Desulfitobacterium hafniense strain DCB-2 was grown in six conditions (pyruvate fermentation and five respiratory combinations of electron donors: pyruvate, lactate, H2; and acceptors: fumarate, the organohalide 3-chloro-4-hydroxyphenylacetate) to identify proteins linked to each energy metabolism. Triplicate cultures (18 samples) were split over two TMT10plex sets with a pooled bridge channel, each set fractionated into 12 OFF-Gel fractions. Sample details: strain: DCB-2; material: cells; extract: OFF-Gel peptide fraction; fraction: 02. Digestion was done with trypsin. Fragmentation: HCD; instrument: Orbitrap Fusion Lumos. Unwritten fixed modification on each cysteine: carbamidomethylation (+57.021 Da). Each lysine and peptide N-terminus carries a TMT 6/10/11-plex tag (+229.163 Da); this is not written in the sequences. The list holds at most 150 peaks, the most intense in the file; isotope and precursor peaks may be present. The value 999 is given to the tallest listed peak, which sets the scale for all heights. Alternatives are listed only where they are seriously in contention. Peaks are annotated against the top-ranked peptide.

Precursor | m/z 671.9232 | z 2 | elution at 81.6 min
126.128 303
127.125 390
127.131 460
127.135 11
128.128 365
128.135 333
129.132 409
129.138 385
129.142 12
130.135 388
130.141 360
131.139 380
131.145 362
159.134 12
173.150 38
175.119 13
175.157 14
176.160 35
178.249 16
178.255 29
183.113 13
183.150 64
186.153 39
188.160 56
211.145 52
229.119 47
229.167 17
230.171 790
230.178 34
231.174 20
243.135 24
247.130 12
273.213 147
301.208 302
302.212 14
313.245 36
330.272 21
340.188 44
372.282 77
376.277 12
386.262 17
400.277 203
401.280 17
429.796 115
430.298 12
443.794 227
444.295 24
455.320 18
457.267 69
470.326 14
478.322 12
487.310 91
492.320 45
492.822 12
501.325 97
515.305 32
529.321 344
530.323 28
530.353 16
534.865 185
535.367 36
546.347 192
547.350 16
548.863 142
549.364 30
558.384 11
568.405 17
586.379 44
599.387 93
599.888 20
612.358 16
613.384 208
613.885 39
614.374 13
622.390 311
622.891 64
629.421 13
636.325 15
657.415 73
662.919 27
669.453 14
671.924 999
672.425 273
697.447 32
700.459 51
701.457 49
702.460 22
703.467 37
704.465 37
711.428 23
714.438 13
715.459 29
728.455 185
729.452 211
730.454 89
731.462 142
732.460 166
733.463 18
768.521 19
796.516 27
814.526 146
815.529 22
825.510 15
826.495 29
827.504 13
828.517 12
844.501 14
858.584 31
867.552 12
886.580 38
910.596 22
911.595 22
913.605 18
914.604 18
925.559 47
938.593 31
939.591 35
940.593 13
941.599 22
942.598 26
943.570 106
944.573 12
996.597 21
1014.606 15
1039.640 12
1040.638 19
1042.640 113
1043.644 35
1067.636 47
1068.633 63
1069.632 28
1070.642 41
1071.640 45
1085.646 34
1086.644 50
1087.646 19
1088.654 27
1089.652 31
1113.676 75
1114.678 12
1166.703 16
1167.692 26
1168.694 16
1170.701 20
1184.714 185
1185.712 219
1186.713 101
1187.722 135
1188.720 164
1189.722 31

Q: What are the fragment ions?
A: 247.130 = y2 +EV, 457.267 = y4 +PL, 814.526 = y5 +K, 943.570 = y6 +E, 1042.640 = y7 +V, 301.208 = b1 +A, 400.277 = b2 +V, 529.321 = b3 +E, 886.580 = b4 +K, 443.794 = b4++, 492.320 = b5++ +P, 548.863 = b6++ +L, 613.384 = b7++ +E, 229.119 = y2-H2O, 796.516 = y5-H2O, 925.559 = y6-H2O, 273.213 = a1, 372.282 = a2, 501.325 = a3, 858.584 = a4, 662.919 = parent-H2O++, 671.924 = parent++, 340.188 = int(PLE), 568.405 = int(KPL), 586.379 = int(VEK), 697.447 = int(EKPL), 230.171 = intact tag, 126.128 = reporter ion, 127.125 = reporter ion, 127.131 = reporter ion, 127.135 = reporter ion, 128.128 = reporter ion, 128.135 = reporter ion, 129.132 = reporter ion, 129.138 = reporter ion, 129.142 = reporter ion, 130.135 = reporter ion, 130.141 = reporter ion, 131.139 = reporter ion, 131.145 = reporter ion, 231.174 = intact tag isotope, 302.212 = b1 isotope, 401.280 = b2 isotope, 444.295 = b4++ isotope, 492.822 = b5++ isotope, 530.323 = b3 isotope, 549.364 = b6++ isotope, 613.885 = b7++ isotope, 672.425 = parent++ isotope, 815.529 = y5 isotope, 944.573 = y6 isotope, 1043.644 = y7 isotope

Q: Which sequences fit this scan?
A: {"AVEKPLEV": "99%"}

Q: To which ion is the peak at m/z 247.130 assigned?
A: m/z: 247.130 | Ion: y2 | Description: the last 2 residues (EV), charge 1+

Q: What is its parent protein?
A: Fatty acid biosynthesis transcriptional regulator (Dhaf_3822, B8FRS8), residues 182 to 189.